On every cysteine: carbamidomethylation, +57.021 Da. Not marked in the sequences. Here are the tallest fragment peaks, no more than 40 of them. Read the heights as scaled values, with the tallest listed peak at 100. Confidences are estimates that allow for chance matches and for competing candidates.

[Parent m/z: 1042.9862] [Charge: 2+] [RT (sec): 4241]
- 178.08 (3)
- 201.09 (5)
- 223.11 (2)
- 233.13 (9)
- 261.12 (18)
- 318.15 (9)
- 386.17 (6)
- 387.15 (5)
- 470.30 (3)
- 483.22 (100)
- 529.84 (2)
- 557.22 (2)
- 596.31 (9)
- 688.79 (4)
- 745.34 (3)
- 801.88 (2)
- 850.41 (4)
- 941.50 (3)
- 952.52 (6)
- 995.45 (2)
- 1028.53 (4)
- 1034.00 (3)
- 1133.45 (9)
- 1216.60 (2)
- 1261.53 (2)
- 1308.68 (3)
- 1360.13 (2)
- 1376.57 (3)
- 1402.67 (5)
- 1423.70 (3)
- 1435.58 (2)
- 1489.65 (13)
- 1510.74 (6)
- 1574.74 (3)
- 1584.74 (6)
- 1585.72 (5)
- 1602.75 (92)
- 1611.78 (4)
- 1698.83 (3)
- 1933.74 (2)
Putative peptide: AEADSTSDENLKDLLPYGF
Confidence: high
Formula: C91H137N21O35 | Precursor mass error: -0.4 ppm | Share of listed intensity explained: 92% | Bond coverage: 13 of 18 | Source protein: Pre-mRNA-splicing factor brr2 (brr2, Q9UT24) | Protein's organism: Schizosaccharomyces pombe | Neutral mass: 2083.958 Da | Termini: one end was not made by the enzyme | Order not shown by the fragments: A1-E2, A3-D4, E9-L11, G18-F19
Assignments: b2 at 201.09, y2 at 223.11, internal PY-CO at 233.13, internal PY at 261.12, internal PYG at 318.15, y3 at 386.17, b4 at 387.15, internal LKDL at 470.30, y4 at 483.22, b6-H2O at 557.22, y5 at 596.31, b13^2 at 688.79, b14^2 at 745.34, b15^2 at 801.88, b16^2 at 850.41, y8 at 952.52, p-H2O^2 at 1034.00, b11 at 1133.45, b12 at 1261.53, y11 at 1308.68, b13 at 1376.57, y12 at 1423.70, b14 at 1489.65, y13 at 1510.74, a15 at 1574.74, b15-H2O at 1584.74, b15-NH3 at 1585.72, b15 at 1602.75, y14 at 1611.78, y15 at 1698.83

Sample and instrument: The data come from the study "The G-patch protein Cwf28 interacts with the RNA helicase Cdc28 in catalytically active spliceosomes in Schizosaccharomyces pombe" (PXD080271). Source species: Schizosaccharomyces pombe. Sample conditions: strain: h- cwf28-TAP::KanMX4; genotype: Cwf28 C-terminally TAP-tagged; material: tandem affinity purification eluate from cells; treatment: bait: Cwf28-TAP; medium: YE + 5S, 32 °C; extract: tandem affinity purification, tryptic digest. Protease for the digest: trypsin. Run on LTQ Orbitrap Elite, fragmented with HCD.